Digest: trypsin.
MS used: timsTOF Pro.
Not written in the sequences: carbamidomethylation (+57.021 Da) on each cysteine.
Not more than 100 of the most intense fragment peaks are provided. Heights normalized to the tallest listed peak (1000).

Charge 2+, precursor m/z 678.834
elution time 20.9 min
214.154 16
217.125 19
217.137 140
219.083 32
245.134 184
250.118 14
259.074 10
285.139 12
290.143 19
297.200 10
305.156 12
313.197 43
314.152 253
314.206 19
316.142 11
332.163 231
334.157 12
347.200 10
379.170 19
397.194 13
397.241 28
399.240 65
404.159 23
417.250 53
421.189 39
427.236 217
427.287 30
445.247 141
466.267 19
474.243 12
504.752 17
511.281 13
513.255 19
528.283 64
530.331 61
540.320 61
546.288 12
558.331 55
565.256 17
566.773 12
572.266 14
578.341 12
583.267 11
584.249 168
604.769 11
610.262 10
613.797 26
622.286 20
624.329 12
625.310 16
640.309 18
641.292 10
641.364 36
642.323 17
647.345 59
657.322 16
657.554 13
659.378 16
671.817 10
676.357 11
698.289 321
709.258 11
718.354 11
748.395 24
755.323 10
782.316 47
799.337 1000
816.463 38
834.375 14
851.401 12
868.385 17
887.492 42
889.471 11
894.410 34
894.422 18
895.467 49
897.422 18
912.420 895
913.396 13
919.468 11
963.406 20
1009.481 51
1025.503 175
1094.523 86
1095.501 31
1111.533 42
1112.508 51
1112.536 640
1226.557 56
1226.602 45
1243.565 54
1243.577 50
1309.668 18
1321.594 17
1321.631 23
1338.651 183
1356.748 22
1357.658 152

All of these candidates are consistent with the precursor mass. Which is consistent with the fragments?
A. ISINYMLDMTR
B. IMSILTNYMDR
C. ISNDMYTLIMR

Choice B, IMSILTNYMDR.

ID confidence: firm
Assignments: 799.337 [y6], 912.420 [y7], 1112.536 [y9], 698.289 [y5], 314.152 [b3-H2O], 332.163 [b3], 427.236 [b4-H2O], 245.134 [b2], 1025.503 [y8], 584.249 [y4], 445.247 [b4], 217.137 [a2], 1094.523 [y9-H2O], 540.320 [b5-H2O], 530.331 [a5], 1226.557 [y10-NH3], 558.331 [b5], 417.250 [a4], 1243.577 [y10], 782.316 [y6-NH3], 421.189 [y3], 641.364 [b6-H2O], 894.410 [y7-H2O], 1095.501 [y9-NH3], 404.159 [y3-NH3], 622.286 [y10 2+], 513.255 [y8 2+], 290.143 [y2], 314.206 [int. SIL], 659.378 [b6]